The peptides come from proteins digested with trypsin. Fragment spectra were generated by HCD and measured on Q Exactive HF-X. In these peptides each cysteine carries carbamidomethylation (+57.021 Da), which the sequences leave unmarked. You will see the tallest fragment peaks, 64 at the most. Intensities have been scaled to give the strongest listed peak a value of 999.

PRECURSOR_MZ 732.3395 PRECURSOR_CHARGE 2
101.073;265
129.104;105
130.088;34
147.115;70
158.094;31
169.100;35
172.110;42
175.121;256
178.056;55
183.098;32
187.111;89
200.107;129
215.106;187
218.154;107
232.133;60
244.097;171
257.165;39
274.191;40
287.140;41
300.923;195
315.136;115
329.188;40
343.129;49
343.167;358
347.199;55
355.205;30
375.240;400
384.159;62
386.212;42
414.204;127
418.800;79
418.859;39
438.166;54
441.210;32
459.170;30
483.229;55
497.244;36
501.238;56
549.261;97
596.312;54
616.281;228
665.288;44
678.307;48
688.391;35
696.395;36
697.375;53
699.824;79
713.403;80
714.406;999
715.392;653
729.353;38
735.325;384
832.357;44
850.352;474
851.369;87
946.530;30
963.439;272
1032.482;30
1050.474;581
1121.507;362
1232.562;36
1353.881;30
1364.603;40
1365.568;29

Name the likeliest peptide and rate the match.
1) VDQASLN(+0.98)GESDEAK | 99%

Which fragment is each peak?
101.073 (Imm-Q) | 129.104 (y(1)-H2O) | 130.088 (y(1)-NH3) | 147.115 (y(1)) | 172.110 (int. QA-CO) | 187.111 (a(2)) | 200.107 (int. QA) | 215.106 (b(2)) | 218.154 (y(2)) | 244.097 (int. DQ) | 287.140 (int. QAS) | 315.136 (int. DQA) | 329.188 (y(3)-H2O) | 343.167 (b(3)) | 347.199 (y(3)) | 386.212 (a(4)) | 414.204 (b(4)) | 483.229 (b(5)-H2O) | 501.238 (b(5)) | 549.261 (y(5)) | 596.312 (b(6)-H2O) | 616.281 (y(12)-H2O++) | 678.307 (y(6)) | 729.353 (b(7)) | 735.325 (y(7)) | 850.352 (y(8)) | 963.439 (y(9)) | 1050.474 (y(10)) | 1121.507 (y(11)) | 1232.562 (y(12)-NH3) | 1364.603 (y(13))